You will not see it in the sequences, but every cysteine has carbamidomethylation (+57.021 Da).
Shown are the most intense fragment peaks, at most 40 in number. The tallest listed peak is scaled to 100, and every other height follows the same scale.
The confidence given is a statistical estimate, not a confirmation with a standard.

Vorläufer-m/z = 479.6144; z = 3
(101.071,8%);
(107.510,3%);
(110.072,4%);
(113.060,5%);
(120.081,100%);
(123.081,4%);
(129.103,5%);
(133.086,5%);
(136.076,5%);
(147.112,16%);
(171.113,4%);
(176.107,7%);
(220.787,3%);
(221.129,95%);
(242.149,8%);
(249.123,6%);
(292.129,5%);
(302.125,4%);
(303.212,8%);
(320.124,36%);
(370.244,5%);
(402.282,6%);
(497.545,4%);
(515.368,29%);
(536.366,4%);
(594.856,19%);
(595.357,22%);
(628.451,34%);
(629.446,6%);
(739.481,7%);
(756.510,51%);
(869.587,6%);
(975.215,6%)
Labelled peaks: {"immonium Q": 101.071, "immonium F": 120.081, "y1-H2O": 129.103, "y1": 147.112, "a2": 221.129, "internal IQ": 242.149, "b2": 249.123, "y2": 303.212, "internal FGD": 320.124, "y6-NH3 2+": 370.244, "y3": 402.282, "y4": 515.368, "y10 2+": 594.856, "y10 2+ isotope": 595.357, "y5": 628.451, "y6-NH3": 739.481, "y6": 756.510, "y7": 869.587}
What it could be: {"TFGDFIQLLVRK": "confident, 99%"}
Modifications: none
Formula: C68H109N17O17
Calculated mass: 1435.8187 Da
Mass error: +1.8 ppm
Explained intensity: 87%
Backbone bonds with an ion: 8 of 11
Measured neutral mass: 1435.821 Da

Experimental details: Sample origin: Homo sapiens. Conditions of this sample: method: Q Exactive, LC-MS/MS. MS2 fragmentation method: HCD.